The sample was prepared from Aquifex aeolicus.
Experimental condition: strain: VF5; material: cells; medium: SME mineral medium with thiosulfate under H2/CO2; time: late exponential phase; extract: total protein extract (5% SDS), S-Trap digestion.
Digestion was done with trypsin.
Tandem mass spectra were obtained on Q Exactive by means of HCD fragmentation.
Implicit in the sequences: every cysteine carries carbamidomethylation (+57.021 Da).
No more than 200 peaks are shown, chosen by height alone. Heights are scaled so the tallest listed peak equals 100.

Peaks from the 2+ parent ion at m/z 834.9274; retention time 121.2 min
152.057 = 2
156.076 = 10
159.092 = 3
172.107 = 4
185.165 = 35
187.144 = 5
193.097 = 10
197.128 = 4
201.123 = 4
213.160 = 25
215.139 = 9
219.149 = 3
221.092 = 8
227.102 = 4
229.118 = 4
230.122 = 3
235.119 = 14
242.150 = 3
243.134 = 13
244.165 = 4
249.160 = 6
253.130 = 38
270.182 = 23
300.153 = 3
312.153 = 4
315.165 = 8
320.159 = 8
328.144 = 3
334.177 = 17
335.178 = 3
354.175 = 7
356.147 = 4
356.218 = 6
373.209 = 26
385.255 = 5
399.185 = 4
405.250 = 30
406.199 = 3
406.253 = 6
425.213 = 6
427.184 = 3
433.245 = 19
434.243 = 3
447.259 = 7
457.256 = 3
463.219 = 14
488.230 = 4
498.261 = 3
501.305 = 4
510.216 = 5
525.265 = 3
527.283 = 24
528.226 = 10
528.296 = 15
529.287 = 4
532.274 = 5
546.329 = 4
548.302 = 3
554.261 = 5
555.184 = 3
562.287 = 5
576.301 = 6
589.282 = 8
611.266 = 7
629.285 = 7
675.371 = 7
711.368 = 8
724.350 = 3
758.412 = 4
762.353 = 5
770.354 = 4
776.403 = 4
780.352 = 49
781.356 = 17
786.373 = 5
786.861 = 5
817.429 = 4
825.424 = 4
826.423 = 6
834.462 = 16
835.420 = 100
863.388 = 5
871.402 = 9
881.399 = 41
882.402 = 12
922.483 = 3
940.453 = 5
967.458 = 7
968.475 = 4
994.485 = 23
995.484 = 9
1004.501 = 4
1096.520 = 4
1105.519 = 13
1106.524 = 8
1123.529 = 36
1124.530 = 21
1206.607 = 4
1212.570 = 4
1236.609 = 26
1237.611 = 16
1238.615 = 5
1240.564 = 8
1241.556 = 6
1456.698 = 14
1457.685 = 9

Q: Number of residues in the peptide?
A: 15 residues.

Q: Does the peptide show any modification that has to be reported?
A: The answer is no.

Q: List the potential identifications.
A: LVGYIEITPEEATPH
Assignment confidence: very strong

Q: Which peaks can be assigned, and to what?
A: 156.076 is y1+ +H | 253.130 is y2+ +P | 354.175 is y3+ +T | 425.213 is y4+ +A | 554.261 is y5+ +E | 780.352 is y7+ +PE | 881.399 is y8+ +T | 994.485 is y9+ +I | 1123.529 is y10+ +E | 1236.609 is y11+ +I | 1456.698 is y13+ +GY | 213.160 is b2+ +LV | 270.182 is b3+ +G | 433.245 is b4+ +Y | 546.329 is b5+ +I | 675.371 is b6+ +E | 235.119 is y2-H2O+ | 863.388 is y8-H2O+ | 1105.519 is y10-H2O+ | 185.165 is a2+ | 405.250 is a4+ | 826.423 is precursor-NH3++ | 187.144 is internal IT-CO | 193.097 is internal GY-CO | 197.128 is internal IT-H2O | 215.139 is internal IT | 221.092 is internal GY | 227.102 is internal PE | 243.134 is internal IE | 320.159 is internal VGY | 334.177 is internal GYI | 356.147 is internal PEE | 356.218 is internal IEI | 399.185 is internal EATP | 406.199 is internal YIE | 427.184 is internal PEEA | 463.219 is internal GYIE | 335.178 is internal GYI iso1 | 406.253 is a4+ iso1 | 781.356 is y7+ iso1 | 882.402 is y8+ iso1 | 995.484 is y9+ iso1 | 1106.524 is y10-H2O+ iso1 | 1124.530 is y10+ iso1 | 1237.611 is y11+ iso1 | 1238.615 is y11+ iso2

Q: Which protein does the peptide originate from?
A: Uncharacterized protein (aq_199, O66578), residues 264 to 278.